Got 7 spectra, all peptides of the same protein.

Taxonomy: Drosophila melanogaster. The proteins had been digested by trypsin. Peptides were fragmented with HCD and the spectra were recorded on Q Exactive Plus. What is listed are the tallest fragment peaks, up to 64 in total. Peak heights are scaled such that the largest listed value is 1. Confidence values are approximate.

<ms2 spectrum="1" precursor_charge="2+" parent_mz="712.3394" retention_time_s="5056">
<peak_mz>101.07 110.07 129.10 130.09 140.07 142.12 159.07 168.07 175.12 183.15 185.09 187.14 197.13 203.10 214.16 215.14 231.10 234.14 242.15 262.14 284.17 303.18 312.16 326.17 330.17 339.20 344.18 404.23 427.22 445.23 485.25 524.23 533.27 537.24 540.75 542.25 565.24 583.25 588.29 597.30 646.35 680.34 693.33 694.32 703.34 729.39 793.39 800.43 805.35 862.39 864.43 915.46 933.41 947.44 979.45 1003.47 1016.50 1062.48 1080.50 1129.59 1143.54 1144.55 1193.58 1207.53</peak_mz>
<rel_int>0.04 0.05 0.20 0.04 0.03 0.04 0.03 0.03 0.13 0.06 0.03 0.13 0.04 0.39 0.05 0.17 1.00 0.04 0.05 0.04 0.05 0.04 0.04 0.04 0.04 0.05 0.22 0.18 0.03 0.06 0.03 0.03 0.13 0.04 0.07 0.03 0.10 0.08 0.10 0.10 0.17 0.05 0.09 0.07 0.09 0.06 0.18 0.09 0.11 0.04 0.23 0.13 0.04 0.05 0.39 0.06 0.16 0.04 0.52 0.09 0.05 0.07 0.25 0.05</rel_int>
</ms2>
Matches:
#1 TELTDAM[+15.9949]LETQR: 99%
Identified fragments: y1 at 175.12; y2 at 303.18; y3 at 404.23; y4 at 533.27; y5 at 646.35; y6 at 793.39; y7 at 864.43; y8 at 979.45; y9 at 1080.50; y9²⁺ at 540.75; y10 at 1193.58; y10²⁺ at 597.30; b2 at 231.10; b3 at 344.18; b4 at 445.23; y6-CH4SO at 729.39; y7-CH4SO at 800.43; y8-CH4SO at 915.46; y9-CH4SO at 1016.50; y9-H2O at 1062.48; y10-CH4SO at 1129.59; y10-H2O²⁺ at 588.29; b3-H2O at 326.17; b4-H2O at 427.22; b5-H2O at 542.25; a2 at 203.10; precursor-CH4SO²⁺ at 680.34; precursor-H2O²⁺ at 703.34; int. LT-CO at 187.14; int. LT-H2O at 197.13; int. LT at 215.14; int. LTD-H2O at 312.16; int. LTD at 330.17; immonium Q at 101.07

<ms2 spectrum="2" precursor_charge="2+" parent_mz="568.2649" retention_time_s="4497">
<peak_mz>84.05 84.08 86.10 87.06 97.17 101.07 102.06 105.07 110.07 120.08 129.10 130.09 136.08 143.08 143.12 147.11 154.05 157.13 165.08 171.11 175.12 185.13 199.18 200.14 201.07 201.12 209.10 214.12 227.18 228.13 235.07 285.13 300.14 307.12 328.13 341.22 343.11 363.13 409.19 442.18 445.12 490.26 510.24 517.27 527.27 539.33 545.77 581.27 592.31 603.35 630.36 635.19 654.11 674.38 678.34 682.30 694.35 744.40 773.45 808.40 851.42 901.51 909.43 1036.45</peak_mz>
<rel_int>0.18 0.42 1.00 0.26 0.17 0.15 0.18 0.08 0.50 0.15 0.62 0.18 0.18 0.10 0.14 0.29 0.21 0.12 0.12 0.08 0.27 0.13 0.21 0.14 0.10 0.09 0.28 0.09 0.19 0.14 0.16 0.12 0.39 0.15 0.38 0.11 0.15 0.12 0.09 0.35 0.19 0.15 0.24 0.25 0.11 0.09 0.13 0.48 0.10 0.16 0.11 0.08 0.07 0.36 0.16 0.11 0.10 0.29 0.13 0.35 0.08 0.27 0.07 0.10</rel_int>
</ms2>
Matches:
#1 VC[+125.0477]NIATSM[+15.9949]R: 99%
Identified fragments: y1 at 175.12; y3 at 409.19; y4 at 510.24; y5 at 581.27; y6 at 694.35; y7 at 808.40; y8 at 1036.45; b2 at 328.13; b3 at 442.18; y5-CH4SO at 517.27; y6-CH4SO at 630.36; y7-CH4SO at 744.40; a2 at 300.14; immonium L/I at 86.10; immonium N at 87.06

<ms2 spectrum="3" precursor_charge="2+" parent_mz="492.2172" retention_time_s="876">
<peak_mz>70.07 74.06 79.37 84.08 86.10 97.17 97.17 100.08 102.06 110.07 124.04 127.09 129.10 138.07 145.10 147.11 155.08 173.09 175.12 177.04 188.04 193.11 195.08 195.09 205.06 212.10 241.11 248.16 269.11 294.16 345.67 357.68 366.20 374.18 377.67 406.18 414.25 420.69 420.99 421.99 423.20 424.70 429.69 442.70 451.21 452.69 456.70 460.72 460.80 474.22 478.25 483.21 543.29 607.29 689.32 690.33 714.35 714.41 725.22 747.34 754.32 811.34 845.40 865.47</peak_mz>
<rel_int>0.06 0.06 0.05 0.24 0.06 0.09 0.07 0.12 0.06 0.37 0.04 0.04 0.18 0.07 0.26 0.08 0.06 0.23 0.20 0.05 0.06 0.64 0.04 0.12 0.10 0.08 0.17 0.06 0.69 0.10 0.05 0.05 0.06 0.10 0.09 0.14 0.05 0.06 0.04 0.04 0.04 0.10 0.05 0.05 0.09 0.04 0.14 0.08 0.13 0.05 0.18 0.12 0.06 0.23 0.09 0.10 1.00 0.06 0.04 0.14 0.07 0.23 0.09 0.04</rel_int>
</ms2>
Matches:
#1 ATGM[+15.9949]EGM[+15.9949]VR: 99%
Identified fragments: y1 at 175.12; y4 at 478.25; y5 at 607.29; y6 at 754.32; y6²⁺ at 377.67; y7 at 811.34; y7²⁺ at 406.18; y8²⁺ at 456.70; b2 at 173.09; y4-CH4SO at 414.25; y5-CH4SO at 543.29; y6-CH4SO at 690.33; y6-CH4SO²⁺ at 345.67; y7-CH4SO at 747.34; y7-CH4SO²⁺ at 374.18; y8-CH4SO²⁺ at 424.70; b2-H2O at 155.08; b3-H2O at 212.10; a2 at 145.10; precursor-H2O²⁺ at 483.21; immonium T at 74.06; immonium E at 102.06

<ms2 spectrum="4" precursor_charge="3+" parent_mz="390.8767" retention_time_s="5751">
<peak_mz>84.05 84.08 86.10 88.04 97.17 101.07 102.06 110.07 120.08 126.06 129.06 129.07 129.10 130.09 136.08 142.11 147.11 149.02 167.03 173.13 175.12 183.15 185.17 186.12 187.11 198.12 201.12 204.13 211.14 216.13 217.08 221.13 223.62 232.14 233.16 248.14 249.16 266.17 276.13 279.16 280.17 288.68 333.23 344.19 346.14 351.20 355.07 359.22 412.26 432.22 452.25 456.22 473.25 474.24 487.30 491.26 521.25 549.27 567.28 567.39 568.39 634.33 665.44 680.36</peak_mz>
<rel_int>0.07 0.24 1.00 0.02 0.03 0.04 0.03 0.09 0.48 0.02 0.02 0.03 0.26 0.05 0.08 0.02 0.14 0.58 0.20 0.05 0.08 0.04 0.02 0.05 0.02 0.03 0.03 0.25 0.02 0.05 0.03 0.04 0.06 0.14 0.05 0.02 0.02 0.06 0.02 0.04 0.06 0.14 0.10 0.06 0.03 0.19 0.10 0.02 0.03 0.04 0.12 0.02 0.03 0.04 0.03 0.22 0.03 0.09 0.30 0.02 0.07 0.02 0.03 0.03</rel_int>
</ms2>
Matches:
#1 SKQFLDTFGK: 99%
Identified fragments: y1 at 147.11; y2 at 204.13; y3 at 351.20; y4 at 452.25; y5 at 567.28; y6 at 680.36; b2 at 216.13; b3 at 344.19; b4 at 491.26; y1-H2O at 129.10; y1-NH3 at 130.09; y2-H2O at 186.12; y2-NH3 at 187.11; y5-H2O at 549.27; b2-H2O at 198.12; b4-H2O at 473.25; b4-NH3 at 474.24; int. DT at 217.08; int. QF-CO at 248.14; int. QF at 276.13; immonium Q-NH3 at 84.05; immonium K-NH3 at 84.08; immonium L/I at 86.10; immonium D at 88.04; immonium Q at 101.07; immonium F at 120.08

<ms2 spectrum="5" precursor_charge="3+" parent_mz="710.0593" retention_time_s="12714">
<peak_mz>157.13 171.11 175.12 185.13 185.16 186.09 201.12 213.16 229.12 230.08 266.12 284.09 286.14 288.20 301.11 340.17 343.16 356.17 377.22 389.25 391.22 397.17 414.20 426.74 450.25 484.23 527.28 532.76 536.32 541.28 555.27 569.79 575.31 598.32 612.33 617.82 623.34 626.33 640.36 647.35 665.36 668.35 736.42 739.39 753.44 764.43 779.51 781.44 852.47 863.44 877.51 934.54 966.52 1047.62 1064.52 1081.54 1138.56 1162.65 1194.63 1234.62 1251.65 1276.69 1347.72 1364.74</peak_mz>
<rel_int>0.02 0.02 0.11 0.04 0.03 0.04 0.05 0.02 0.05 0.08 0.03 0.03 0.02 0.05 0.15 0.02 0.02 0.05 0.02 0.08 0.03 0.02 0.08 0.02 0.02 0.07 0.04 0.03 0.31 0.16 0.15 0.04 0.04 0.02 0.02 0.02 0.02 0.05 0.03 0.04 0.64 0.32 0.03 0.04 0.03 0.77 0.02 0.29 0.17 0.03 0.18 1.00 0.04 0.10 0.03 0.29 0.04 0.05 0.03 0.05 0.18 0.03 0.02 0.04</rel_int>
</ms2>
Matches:
#1 AFHQALLANDLGLVEFTLR: 99%
Identified fragments: y1 at 175.12; y2 at 288.20; y3 at 389.25; y4 at 536.32; y5 at 665.36; y6 at 764.43; y7 at 877.51; y8 at 934.54; y9 at 1047.62; y10 at 1162.65; y11 at 1276.69; y12 at 1347.72; b3 at 356.17; b4 at 484.23; b5 at 555.27; b6 at 668.35; b7 at 781.44; b7²⁺ at 391.22; b8 at 852.47; b8²⁺ at 426.74; b9 at 966.52; b10 at 1081.54; b10²⁺ at 541.28; b11 at 1194.63; b12 at 1251.65; b12²⁺ at 626.33; b13 at 1364.74; y5-H2O at 647.35; b10-NH3 at 1064.52; b10-NH3²⁺ at 532.76; b12-NH3 at 1234.62; b12-NH3²⁺ at 617.82; a6 at 640.36; a7 at 753.44; int. AL-CO at 157.13; int. LG at 171.11; int. AL at 185.13; int. LV-CO at 185.16; int. AN at 186.09; int. DL-CO at 201.12; int. LV at 213.16; int. DL at 229.12; int. ND at 230.08; int. HQ at 266.12; int. DLG at 286.14; int. AND at 301.11; int. NDL at 343.16; int. LAND at 414.20; int. HQAL at 450.25

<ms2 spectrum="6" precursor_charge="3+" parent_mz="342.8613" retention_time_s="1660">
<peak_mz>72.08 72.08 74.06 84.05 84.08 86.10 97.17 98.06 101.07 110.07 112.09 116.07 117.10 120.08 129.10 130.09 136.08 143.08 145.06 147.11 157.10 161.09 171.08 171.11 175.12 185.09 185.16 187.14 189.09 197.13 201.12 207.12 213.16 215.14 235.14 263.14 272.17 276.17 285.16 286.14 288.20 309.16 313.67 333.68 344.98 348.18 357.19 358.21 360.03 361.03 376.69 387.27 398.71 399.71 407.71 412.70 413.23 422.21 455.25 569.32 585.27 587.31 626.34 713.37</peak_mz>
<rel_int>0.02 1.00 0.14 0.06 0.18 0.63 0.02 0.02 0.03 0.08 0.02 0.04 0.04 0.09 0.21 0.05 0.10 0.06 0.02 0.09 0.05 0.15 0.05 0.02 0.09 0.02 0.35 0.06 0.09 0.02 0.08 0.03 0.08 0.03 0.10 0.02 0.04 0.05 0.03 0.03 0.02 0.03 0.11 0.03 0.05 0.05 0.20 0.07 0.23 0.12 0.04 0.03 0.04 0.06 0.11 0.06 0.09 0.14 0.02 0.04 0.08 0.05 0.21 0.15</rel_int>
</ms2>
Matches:
#1 VLTSGGVHTR: 99%
Identified fragments: y1 at 175.12; y2 at 276.17; y3 at 413.23; y3²⁺ at 207.12; y5 at 569.32; y5²⁺ at 285.16; y6 at 626.34; y6²⁺ at 313.67; y7 at 713.37; y7²⁺ at 357.19; y8²⁺ at 407.71; b2 at 213.16; y7-H2O²⁺ at 348.18; y8-H2O²⁺ at 398.71; y9-H2O²⁺ at 455.25; a2 at 185.16; int. GV-CO at 129.10; int. SG at 145.06; int. GV at 157.10; int. TS-CO at 161.09; int. TS-H2O at 171.08; int. LT-CO at 187.14; int. TS at 189.09; int. LT-H2O at 197.13; int. LT at 215.14; immonium V at 72.08; immonium T at 74.06; immonium L/I at 86.10; immonium H at 110.07; immonium R-NH3 at 112.09

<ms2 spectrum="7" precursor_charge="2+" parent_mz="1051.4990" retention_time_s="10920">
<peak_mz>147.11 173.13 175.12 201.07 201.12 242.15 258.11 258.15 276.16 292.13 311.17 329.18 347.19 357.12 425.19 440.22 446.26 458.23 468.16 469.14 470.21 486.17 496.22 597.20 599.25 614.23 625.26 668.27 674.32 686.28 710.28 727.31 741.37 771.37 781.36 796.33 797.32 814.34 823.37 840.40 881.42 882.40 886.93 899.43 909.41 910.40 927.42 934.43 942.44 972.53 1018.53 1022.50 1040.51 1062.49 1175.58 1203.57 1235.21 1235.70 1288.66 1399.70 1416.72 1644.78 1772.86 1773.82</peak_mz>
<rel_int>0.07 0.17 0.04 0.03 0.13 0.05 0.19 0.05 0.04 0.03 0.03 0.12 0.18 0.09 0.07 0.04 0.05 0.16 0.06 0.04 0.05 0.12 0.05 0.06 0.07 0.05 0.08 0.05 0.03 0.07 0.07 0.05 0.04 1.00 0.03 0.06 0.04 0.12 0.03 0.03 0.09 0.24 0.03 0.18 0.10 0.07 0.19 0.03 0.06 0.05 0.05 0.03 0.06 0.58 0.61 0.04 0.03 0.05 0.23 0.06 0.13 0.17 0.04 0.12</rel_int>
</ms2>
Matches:
#1 SLQEC[+125.0477]QIIYQPC[+125.0477]VAEK: 99%
Identified fragments: y1 at 147.11; y2 at 276.16; y3 at 347.19; y4 at 446.26; y5 at 674.32; y6 at 771.37; y7 at 899.43; y8 at 1062.49; y9 at 1175.58; y10 at 1288.66; y11 at 1416.72; y12 at 1644.78; y13 at 1773.82; b2 at 201.12; b3 at 329.18; b4 at 458.23; b5 at 686.28; b6 at 814.34; b7 at 927.42; b8 at 1040.51; b9 at 1203.57; y2-H2O at 258.15; y7-H2O at 881.42; y7-NH3 at 882.40; y11-NH3 at 1399.70; y14-H2O²⁺ at 942.44; b3-H2O at 311.17; b4-H2O at 440.22; b5-H2O at 668.27; b6-H2O at 796.33; b6-NH3 at 797.32; b7-H2O at 909.41; b7-NH3 at 910.40; b8-H2O at 1022.50; a2 at 173.13; int. LQ at 242.15; int. QE at 258.11; int. YQ at 292.13; int. C[+125.0477]Q at 357.12; int. PC[+125.0477]V at 425.19; int. QEC[+125.0477]-H2O at 468.16; int. C[+125.0477]QI at 470.21; int. QEC[+125.0477] at 486.17; int. PC[+125.0477]VA at 496.22; int. LQEC[+125.0477] at 599.25; int. QEC[+125.0477]Q at 614.23; int. PC[+125.0477]VAE at 625.26

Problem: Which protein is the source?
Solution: Enhancer of mRNA-decapping protein 4 homolog (Ge-1, Q9VKK1).

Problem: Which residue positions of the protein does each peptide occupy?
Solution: VLTSGGVHTR (109-118), ATGMEGMVR (163-171), VCNIATSMR (172-180), SLQECQIIYQPCVAEK (535-550), SKQFLDTFGK (1061-1070), TELTDAMLETQR (1162-1173), AFHQALLANDLGLVEFTLR (1234-1252).

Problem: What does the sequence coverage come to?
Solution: 6% coverage, from 85 of 1354 residues.